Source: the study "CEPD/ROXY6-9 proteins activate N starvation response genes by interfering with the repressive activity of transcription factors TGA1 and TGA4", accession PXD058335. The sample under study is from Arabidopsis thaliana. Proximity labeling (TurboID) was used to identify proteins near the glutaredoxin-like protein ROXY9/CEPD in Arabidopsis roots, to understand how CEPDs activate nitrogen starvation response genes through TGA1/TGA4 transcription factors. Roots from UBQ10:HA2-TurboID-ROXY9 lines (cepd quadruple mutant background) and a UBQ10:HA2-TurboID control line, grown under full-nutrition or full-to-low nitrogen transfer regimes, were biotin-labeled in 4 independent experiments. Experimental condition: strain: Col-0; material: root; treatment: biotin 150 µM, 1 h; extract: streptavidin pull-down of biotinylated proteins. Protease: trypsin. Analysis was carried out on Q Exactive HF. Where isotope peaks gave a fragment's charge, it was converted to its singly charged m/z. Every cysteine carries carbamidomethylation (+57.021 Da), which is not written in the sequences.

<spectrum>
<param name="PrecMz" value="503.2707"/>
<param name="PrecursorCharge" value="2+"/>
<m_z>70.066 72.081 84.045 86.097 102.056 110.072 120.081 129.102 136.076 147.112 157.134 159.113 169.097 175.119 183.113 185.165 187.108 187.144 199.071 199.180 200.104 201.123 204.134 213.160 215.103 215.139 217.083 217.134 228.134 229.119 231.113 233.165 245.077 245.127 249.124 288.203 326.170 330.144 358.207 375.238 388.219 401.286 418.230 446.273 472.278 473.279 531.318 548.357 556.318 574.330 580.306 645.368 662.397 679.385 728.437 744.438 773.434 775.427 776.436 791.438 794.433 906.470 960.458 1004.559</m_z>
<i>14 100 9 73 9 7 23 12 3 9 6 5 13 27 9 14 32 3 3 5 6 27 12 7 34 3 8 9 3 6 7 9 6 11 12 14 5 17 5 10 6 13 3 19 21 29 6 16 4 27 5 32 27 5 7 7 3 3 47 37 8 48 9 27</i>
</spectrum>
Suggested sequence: VDENFLLR - confident, 99%
Mods: none; Monoisotopic mass: 1004.5291 Da; Cleavages seen: 7 of 7
Peak identities: 72.081 = immonium V | 86.097 = immonium L/I | 906.470 = y7 | 791.438 = y6 | 215.103 = b2 | 645.368 = y5-NH3 | 187.108 = a2 | 175.119 = y1 | 662.397 = y5 | 120.081 = immonium F | 548.357 = y4 | 288.203 = y2 | 401.286 = y3 | 102.056 = immonium E | 84.045 = immonium E-H2O | 217.083 = internal-DE-CO | 245.077 = internal-DE | 773.434 = y6-H2O